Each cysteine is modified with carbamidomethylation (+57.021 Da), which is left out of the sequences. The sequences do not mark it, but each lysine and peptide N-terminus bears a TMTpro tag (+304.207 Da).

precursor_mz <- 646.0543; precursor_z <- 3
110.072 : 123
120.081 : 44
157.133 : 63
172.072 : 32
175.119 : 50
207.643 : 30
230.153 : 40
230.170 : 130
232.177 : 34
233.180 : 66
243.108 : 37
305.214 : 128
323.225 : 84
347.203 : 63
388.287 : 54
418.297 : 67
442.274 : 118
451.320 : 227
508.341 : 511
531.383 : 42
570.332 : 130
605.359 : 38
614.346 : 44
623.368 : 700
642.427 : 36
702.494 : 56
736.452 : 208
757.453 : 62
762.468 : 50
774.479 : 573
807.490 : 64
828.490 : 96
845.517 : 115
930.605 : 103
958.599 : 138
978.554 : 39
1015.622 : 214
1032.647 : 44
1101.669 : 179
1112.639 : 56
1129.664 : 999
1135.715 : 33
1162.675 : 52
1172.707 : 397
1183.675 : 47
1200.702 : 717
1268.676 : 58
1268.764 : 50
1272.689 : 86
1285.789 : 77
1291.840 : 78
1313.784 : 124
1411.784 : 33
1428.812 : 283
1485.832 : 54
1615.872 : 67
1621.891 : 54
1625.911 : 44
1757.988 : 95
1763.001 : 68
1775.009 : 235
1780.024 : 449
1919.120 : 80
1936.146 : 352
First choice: RVVDALGNAIDGK (prob. 99%)
Share of listed intensity explained: 71% | Cleavages seen: 9 of 12 | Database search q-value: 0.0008 | Precursor neutral mass: 1935.141 Da | Specificity: one end was not made by the enzyme | Order not fixed by the main ion series: R1-D4
Fragment assignments: 172.072 (int. GN); 243.108 (int. GNA); 305.214 (intact tag); 451.320 (y1); 508.341 (y2); 605.359 (y3-H2O); 623.368 (y3); 642.427 (b3-NH3); 736.452 (y4); 757.453 (b4-NH3); 774.479 (b4); 807.490 (y5); 828.490 (b5-NH3); 845.517 (b5); 930.605 (a6); 958.599 (b6); 978.554 (y7); 1015.622 (b7); 1101.669 (a8); 1112.639 (b8-NH3); 1129.664 (b8); 1162.675 (y9); 1172.707 (a9); 1183.675 (b9-NH3); 1200.702 (b9); 1285.789 (a10); 1313.784 (b10); 1411.784 (b11-NH3); 1428.812 (b11); 1485.832 (b12); 1936.146 (precursor)

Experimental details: Derived from Python bivittatus. Sample conditions: material: heart ventricle tissue; mixed: pooled feeding timepoints (TMT multiplex). Digestion protease: trypsin. For these measurements the instrument was Q Exactive HF-X. Fragments with a clear isotope pattern were recalculated as singly charged ions.